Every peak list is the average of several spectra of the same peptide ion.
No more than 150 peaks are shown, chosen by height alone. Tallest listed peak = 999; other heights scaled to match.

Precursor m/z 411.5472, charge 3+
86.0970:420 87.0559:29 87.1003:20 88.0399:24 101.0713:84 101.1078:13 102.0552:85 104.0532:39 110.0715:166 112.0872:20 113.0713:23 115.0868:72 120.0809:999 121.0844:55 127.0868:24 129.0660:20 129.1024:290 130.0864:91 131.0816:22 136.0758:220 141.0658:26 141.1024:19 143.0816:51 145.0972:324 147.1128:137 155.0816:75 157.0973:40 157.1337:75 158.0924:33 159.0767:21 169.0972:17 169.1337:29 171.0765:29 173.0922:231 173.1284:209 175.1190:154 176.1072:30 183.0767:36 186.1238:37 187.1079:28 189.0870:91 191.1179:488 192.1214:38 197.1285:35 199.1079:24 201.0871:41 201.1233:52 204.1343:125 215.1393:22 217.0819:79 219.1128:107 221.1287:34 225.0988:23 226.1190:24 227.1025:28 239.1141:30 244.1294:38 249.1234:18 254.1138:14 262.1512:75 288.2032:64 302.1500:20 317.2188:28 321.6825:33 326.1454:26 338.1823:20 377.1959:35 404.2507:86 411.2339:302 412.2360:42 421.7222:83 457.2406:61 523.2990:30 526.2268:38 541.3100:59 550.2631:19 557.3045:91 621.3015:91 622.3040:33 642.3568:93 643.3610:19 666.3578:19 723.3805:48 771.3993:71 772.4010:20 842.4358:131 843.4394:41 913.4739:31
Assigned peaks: y1 +K 147.1128, y2 +G 204.1343, y3 +I 317.2188, y4 +S 404.2507, y5 +H 541.3100, y6 +T 642.3568, y6++ 321.6825, y7 +E 771.3993, y8 +A 842.4358, y8++ 421.7222, y9 +A 913.4739, y9++ 457.2406, b2 +AF 219.1128, y1-H2O 129.1024, y1-NH3 130.0864, y2-H2O 186.1238, y2-NH3 187.1079, y5-H2O 523.2990, y5-H2O++ 262.1512, y7-H2O++ 377.1959, b3-H2O 302.1500, a2 191.1179, AA-CO internal 115.0868, AA internal 143.0816, TA-CO internal 145.0972, TA-H2O internal 155.0816, TA internal 173.0922, SI-CO internal 173.1284, AE-H2O internal 183.0767, AE internal 201.0871, SI internal 201.1233, FT-CO internal 221.1287, HS internal 225.0988, TAA-H2O internal 226.1190, TH internal 239.1141, TAA internal 244.1294, FT internal 249.1234, THS internal 326.1454, HSI internal 338.1823, L/I immonium 86.0970, K immonium 101.1078, E immonium 102.0552, H immonium 110.0715, F immonium 120.0809, L/I immonium 13C 87.1003, F immonium 13C 121.0844, a2 13C 192.1214, y6 13C 643.3610, y7 13C 772.4010, y8 13C 843.4394
Proposed peptide: AFTAAETHSIGK (99%)
Modified residues: none
Formula: C54H85N15O18
Calculated mass: 1231.6197 Da
Share of listed intensity explained: 73%
Source protein: UPF0718 protein YraQ (yraQ, P45468)
Organism: Escherichia coli
Order taken from the database: A1-F2

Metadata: Species: Escherichia coli. Ions fragmented via HCD.